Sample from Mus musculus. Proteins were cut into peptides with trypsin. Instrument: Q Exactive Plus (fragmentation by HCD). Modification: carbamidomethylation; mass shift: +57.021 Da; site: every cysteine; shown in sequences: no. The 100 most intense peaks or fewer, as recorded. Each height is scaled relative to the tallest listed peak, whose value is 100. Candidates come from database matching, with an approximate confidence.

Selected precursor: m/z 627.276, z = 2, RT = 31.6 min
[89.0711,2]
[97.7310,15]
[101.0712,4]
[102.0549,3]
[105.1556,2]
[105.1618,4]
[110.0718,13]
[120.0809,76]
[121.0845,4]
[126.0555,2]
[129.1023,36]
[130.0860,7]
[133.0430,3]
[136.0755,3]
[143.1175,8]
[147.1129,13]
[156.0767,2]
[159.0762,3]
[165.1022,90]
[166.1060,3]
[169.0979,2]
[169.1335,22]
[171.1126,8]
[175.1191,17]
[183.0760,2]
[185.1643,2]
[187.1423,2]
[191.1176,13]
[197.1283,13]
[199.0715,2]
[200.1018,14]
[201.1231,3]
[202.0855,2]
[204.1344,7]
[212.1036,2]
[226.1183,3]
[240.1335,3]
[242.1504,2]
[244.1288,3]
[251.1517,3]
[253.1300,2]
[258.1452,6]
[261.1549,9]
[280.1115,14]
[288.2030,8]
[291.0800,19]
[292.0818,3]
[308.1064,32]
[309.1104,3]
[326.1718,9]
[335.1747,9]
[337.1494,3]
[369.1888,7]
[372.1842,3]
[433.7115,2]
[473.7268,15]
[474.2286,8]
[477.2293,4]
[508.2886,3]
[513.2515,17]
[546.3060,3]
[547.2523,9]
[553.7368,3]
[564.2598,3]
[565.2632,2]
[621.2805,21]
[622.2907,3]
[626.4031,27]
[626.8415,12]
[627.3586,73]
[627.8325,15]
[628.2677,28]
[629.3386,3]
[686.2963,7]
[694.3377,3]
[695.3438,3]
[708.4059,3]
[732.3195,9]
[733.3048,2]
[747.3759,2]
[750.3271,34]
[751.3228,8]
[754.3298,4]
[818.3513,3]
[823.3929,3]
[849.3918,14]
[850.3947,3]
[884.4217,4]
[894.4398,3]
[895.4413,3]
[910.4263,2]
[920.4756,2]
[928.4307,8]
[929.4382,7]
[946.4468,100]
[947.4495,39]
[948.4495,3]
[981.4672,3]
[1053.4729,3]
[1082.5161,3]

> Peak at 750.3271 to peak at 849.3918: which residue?
The gap equals 99.0647 and corresponds to valine (V), which has a residue mass of 99.0684.

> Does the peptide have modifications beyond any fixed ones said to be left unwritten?
No modifications to list.

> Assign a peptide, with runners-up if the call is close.
FCPVEGSSENK 0.99

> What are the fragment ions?
102.0549 -> immonium E, 120.0809 -> immonium F, 121.0845 -> immonium F M+1, 129.1023 -> y1-H2O, 130.0860 -> y1-NH3, 133.0430 -> immonium C(cam), 147.1129 -> y1, 169.1335 -> int PV-CO, 197.1283 -> int PV, 244.1288 -> y2-NH3, 261.1549 -> y2, 280.1115 -> a2, 308.1064 -> b2, 309.1104 -> b2 M+1, 326.1718 -> int PVE, 372.1842 -> y3-H2O, 473.7268 -> y9^2+, 474.2286 -> y9^2+ M+1, 477.2293 -> y4, 553.7368 -> y10^2+, 564.2598 -> y5, 621.2805 -> y6, 732.3195 -> y7-H2O, 733.3048 -> y7-NH3, 750.3271 -> y7, 849.3918 -> y8, 850.3947 -> y8 M+1, 928.4307 -> y9-H2O, 929.4382 -> y9-H2O M+1, 946.4468 -> y9, 947.4495 -> y9 M+1, 948.4495 -> y9 M+2

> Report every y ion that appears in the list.
y1, y2, y4, y5, y6, y7, y8, y9 and y10.

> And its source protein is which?
Dihydropyrimidinase-related protein 2 (Dpysl2, A0AAQ4VMY7), residues 38 to 48.